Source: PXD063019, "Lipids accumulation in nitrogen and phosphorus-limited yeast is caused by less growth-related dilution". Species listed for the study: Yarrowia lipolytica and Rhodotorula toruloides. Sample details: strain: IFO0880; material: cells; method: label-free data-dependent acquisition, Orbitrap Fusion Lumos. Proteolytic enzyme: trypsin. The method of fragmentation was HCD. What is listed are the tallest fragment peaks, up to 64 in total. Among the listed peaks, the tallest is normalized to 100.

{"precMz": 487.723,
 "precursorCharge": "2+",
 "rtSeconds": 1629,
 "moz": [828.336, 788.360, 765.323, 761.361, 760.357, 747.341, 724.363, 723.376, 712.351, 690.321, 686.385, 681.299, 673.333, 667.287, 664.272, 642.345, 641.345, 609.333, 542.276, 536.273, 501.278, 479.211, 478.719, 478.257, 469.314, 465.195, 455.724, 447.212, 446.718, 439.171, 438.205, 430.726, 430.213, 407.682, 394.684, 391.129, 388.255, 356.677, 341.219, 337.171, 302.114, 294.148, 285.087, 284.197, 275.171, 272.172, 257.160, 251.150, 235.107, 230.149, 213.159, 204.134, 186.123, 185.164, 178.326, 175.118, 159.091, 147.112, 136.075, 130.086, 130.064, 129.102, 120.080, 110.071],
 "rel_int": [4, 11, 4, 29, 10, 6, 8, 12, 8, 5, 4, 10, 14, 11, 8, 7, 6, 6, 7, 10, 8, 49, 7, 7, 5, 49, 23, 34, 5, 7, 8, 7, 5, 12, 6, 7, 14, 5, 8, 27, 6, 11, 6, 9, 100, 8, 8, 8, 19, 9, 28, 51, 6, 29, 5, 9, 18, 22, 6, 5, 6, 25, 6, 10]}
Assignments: [(147.112, "y1"), (294.148, "y2"), (536.273, "y4"), (673.333, "y5"), (337.171, "y5++"), (788.360, "y6"), (394.684, "y6++"), (302.114, "b2"), (439.171, "b3"), (681.299, "b5"), (828.336, "b6"), (129.102, "y1-H2O"), (130.086, "y1-NH3"), (230.149, "y2-CH4SO"), (609.333, "y5-CH4SO"), (724.363, "y6-CH4SO"), (455.724, "precursor-CH4SO++"), (478.719, "precursor-H2O++"), (479.211, "precursor-NH3++"), (110.071, "immonium H"), (159.091, "immonium W")]
Proposed sequence: WDHLEM[+15.9949]K - 98%
Modifications: oxidation on M6
Share of listed intensity explained: 33%
Protein match: 40S ribosomal protein s20 (FGENESH: predicted gene_11.321, A0A061B3U3)
Location: 82-88
Species: Rhodotorula toruloides
Order taken from the database: L4-E5